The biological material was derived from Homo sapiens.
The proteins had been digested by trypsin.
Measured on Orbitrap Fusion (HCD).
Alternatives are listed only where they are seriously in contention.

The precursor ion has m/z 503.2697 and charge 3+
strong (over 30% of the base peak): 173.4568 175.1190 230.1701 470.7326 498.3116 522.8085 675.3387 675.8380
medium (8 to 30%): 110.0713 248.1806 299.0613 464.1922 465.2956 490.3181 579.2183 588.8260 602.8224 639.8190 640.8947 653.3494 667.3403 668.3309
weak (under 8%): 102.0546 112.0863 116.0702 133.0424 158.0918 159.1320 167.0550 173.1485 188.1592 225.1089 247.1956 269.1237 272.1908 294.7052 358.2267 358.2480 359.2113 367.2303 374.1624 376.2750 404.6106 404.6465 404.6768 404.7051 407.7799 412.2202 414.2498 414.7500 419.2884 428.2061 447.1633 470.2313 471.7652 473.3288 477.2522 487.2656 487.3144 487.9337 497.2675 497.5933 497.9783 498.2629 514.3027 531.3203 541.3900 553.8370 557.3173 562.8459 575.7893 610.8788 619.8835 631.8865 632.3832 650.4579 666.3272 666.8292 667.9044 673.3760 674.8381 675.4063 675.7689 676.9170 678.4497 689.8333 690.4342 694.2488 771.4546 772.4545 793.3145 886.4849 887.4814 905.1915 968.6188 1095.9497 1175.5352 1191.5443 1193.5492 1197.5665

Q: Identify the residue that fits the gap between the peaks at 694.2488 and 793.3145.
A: Between the peaks lies a gap of 99.0657, matching valine (V), for which the residue mass is 99.0684.

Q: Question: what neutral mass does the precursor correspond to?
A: Applying (m/z − 1.00728) × 3 yields 1506.787 Da.

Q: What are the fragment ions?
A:
175.1190	y1+ +R
464.1922	y3+ +C(+57.02)E
579.2183	y4+ +D
694.2488	y5+ +D
793.3145	y6+ +V
575.7893	y7++ +K(+229.16)
358.2267	b1+ +(+229.16)-Q
358.2480	b2++ +K(+229.16)
407.7799	b3++ +V
465.2956	b4++ +D
522.8085	b5++ +D
602.8224	b6++ +C(+57.02)
667.3403	b7++ +E
158.0918	y1-NH3+
447.1633	y3-NH3+
497.2675	p-H2O+++
497.5933	p-NH3+++
102.0546	immonium E
112.0863	immonium R-NH3
133.0424	immonium C(cam)
230.1701	tag ion

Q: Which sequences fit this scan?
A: (+229.16)-QK(+229.16)VDDC(+57.02)ER
Chance of being right: 99%

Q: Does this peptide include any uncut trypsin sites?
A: Missed cleavage count: 1; located after K2.

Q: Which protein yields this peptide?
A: Rab GTPase-activating protein 1 (RABGAP1, Q9Y3P9), residues 964 to 971.

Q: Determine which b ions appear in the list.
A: b1, b2, b3, b4, b5, b6 and b7.